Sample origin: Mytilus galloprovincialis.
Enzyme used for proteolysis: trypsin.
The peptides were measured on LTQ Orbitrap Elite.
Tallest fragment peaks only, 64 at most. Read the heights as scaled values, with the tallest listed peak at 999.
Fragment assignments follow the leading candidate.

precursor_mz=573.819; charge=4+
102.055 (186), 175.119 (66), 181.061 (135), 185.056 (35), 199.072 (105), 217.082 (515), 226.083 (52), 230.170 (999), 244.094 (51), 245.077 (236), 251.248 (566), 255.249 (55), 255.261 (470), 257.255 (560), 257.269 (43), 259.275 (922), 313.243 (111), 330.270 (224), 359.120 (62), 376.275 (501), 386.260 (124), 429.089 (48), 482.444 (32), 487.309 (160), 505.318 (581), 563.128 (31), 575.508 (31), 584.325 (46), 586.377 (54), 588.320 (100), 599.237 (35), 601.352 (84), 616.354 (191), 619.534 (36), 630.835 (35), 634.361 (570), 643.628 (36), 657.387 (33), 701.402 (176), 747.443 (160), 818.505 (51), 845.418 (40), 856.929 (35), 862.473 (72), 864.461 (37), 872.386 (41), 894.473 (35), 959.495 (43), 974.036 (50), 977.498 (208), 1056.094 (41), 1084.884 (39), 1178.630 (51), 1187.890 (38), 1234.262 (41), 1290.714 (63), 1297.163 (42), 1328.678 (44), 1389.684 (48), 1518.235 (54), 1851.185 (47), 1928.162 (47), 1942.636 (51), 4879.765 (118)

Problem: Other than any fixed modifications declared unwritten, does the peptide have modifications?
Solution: Yes. To be listed: a TMT 6/10/11-plex tag on K5, a TMT 6/10/11-plex tag on K7 and a TMT 6/10/11-plex tag on K13.

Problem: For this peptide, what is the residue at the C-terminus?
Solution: The residue is lysine (K).

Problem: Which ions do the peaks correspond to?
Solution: 376.28 is y1 | 505.32 is y2 | 634.36 is y3 | 747.44 is y4 | 862.47 is y5 | 977.50 is y6 | 245.08 is b2 | 359.12 is b3 | 845.42 is b5 | 894.47 is b11^2+ | 487.31 is y2-H2O | 616.35 is y3-H2O | 959.50 is y6-H2O | 217.08 is a2 | 586.38 is int. LK[+229.1629]D | 588.32 is int. K[+229.1629]DD | 601.35 is int. NEK[+229.1629] | 701.40 is int. LK[+229.1629]DD | 102.06 is Imm-E | 230.17 is tag ion

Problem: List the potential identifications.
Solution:
- DENEK[+229.1629]LK[+229.1629]DDLEEK[+229.1629], 0.99